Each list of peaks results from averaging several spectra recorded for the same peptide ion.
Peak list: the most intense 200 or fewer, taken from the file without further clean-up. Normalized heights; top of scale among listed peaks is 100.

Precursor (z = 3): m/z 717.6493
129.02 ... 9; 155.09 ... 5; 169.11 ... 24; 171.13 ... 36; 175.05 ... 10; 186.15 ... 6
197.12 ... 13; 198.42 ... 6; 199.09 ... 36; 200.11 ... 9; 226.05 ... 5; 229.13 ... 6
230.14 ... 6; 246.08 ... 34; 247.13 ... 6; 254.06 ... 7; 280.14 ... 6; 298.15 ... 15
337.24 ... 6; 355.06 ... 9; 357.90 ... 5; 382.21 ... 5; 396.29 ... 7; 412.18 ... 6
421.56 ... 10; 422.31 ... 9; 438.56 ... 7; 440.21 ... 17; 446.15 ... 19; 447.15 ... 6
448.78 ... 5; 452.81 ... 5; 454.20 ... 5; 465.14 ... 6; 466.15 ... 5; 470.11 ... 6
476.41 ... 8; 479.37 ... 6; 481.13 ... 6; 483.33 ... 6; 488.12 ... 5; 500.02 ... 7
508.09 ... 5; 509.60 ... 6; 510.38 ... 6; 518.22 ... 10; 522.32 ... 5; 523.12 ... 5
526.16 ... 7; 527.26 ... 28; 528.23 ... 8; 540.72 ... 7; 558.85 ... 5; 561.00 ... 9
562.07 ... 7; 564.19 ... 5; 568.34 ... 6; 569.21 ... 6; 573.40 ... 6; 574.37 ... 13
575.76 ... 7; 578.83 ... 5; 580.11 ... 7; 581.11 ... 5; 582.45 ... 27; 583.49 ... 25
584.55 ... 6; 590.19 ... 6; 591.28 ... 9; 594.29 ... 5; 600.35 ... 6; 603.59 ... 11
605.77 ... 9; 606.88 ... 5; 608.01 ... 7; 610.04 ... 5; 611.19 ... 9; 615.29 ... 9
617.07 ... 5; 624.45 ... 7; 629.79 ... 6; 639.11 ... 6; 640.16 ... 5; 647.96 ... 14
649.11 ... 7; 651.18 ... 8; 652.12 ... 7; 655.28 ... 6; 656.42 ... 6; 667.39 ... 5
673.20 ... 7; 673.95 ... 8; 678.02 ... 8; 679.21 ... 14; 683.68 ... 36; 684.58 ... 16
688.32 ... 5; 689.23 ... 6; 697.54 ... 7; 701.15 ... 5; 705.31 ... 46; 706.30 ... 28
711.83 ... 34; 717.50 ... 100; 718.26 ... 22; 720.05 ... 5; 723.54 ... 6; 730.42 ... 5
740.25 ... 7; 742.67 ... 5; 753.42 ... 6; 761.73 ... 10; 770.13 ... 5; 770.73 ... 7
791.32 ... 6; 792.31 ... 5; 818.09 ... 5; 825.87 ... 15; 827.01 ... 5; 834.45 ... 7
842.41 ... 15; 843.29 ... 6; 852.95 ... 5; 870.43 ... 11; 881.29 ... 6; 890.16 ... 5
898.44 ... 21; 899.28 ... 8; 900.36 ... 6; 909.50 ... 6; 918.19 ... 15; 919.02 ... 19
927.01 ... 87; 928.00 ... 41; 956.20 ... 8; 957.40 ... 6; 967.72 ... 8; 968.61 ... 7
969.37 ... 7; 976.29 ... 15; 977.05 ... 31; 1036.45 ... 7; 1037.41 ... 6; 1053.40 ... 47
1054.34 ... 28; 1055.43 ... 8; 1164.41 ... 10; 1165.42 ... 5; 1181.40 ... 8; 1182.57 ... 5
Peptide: TPVGGAQEN(deam)DQPNHGSDAEAR (65%) or TPVGGAQENDQ(deam)PNHGSDAEAR (20%) or TPVGGAQENDQPN(deam)HGSDAEAR (10%)
These differ only in where the modification sits.
Identified fragments under the best match: 175.05 -> y1+ | 246.08 -> y2+ | 446.15 -> y4+ | 705.31 -> y7+ | 842.41 -> y8+ | 1053.40 -> y10+ | 527.26 -> y10++ | 1181.40 -> y11+ | 591.28 -> y11++ | 870.43 -> y16++ | 977.05 -> y19++ | 199.09 -> b2+ | 298.15 -> b3+ | 355.06 -> b4+ | 412.18 -> b5+ | 611.19 -> b7+ | 740.25 -> b8+ | 229.13 -> y2-NH3+ | 280.14 -> b3-H2O+ | 594.29 -> b7-NH3+ | 171.13 -> a2+ | 711.83 -> precursor-H2O+++ | 447.15 -> y4+ M+1 | 843.29 -> y8+ M+1 | 1054.34 -> y10+ M+1 | 1182.57 -> y11+ M+1

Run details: The sample material stems from Zea mays. Precursor fragmentation: HCD. Fragment m/z values are accurate only to about 0.5.